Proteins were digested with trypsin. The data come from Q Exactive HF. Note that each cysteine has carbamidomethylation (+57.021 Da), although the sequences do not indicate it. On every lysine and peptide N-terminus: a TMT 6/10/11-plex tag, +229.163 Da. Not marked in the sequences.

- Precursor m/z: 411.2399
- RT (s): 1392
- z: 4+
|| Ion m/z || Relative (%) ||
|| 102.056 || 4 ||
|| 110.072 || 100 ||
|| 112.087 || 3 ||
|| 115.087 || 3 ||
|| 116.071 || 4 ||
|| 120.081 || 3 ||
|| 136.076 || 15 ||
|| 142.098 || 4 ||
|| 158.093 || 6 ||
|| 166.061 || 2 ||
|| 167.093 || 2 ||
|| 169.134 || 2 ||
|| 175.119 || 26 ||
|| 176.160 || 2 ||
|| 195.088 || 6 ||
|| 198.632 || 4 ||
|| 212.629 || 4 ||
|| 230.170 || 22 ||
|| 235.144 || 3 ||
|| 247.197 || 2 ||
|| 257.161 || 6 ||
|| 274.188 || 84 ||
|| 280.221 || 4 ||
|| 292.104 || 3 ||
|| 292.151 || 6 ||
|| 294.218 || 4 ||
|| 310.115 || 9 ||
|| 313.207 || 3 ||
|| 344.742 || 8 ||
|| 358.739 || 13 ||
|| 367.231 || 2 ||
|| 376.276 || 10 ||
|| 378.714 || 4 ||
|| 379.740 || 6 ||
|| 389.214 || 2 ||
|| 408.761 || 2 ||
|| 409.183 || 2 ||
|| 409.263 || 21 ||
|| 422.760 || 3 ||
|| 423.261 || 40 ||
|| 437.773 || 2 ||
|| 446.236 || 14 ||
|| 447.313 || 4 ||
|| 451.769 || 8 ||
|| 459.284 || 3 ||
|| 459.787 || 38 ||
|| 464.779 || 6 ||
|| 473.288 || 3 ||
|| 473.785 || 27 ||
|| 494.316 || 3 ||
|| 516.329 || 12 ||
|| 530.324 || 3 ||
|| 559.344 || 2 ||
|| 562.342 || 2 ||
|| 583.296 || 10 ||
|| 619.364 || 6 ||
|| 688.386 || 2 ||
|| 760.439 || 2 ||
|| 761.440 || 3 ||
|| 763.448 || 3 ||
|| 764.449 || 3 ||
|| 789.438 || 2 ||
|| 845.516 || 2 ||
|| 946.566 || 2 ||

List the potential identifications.
* KEETIHGDVR	very high, 99%

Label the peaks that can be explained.
175.119 [y1]; 274.188 [y2]; 389.214 [y3]; 446.236 [y4]; 583.296 [y5]; 292.151 [y5++]; 294.218 [b1++]; 358.739 [b2++]; 845.516 [b3]; 423.261 [b3++]; 946.566 [b4]; 473.785 [b4++]; 530.324 [b5++]; 158.093 [y1-NH3]; 257.161 [y2-NH3]; 464.779 [b4-H2O++]; 167.093 [int. HG-CO]; 195.088 [int. HG]; 310.115 [int. HGD]; 409.183 [int. HGDV]; 102.056 [imm(E)]; 110.072 [imm(H)]; 112.087 [imm(R-NH3)]; 230.170 [intact tag]

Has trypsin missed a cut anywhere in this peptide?
1, on the C-terminal side of K1.

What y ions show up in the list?
y1, y2, y3, y4 and y5.